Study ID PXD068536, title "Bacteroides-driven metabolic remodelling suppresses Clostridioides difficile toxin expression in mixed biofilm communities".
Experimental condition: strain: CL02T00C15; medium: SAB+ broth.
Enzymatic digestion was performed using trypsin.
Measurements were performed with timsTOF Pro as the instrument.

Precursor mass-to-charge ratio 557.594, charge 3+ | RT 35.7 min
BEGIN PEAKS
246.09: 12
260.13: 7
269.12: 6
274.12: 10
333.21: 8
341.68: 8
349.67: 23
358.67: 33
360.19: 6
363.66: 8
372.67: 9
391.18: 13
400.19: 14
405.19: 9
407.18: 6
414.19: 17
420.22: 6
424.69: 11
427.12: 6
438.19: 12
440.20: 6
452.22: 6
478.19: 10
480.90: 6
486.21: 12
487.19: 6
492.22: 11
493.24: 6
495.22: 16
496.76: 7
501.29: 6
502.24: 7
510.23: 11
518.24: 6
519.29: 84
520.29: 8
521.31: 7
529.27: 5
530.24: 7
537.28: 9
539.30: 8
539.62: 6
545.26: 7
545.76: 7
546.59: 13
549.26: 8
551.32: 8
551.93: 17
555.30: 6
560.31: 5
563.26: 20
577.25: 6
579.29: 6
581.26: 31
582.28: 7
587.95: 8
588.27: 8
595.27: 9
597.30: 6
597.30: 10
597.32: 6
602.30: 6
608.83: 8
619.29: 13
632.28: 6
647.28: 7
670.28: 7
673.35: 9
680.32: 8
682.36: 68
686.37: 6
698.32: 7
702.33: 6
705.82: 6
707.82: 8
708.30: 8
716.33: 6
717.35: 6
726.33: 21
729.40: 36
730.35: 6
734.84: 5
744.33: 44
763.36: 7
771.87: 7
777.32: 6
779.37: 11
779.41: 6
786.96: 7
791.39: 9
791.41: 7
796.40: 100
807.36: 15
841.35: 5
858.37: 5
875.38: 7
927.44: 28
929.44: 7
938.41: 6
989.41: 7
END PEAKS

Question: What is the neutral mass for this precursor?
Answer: 1669.760 Da = 3 × (m/z − 1.00728).

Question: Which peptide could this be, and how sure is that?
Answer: EKHDAYMNYWSVK
Conf.: 0.99
Other contenders: nothing close

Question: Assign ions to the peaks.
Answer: 246.09 -> int MN, 274.12 -> int WS, 333.21 -> y3, 341.68 -> y5++, 363.66 -> b6-H2O++, 372.67 -> b6++, 438.19 -> b7++, 486.21 -> b8-H2O++, 487.19 -> int HDAY, 492.22 -> b4-H2O, 501.29 -> y4-H2O, 510.23 -> b4, 519.29 -> y4, 545.76 -> y8++, 551.93 -> precursor-NH3+++, 563.26 -> b5-H2O, 581.26 -> b5, 682.36 -> y5, 716.33 -> a6, 726.33 -> b6-H2O, 744.33 -> b6, 779.37 -> y6-NH3, 796.40 -> y6, 875.38 -> b7, 927.44 -> y7, 989.41 -> b8

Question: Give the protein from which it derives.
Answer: RagB/SusD family nutrient uptake outer membrane protein (FSA04_01035, A0A5C6K006), residues 213 to 225; it is shared, with other genes numbering 3.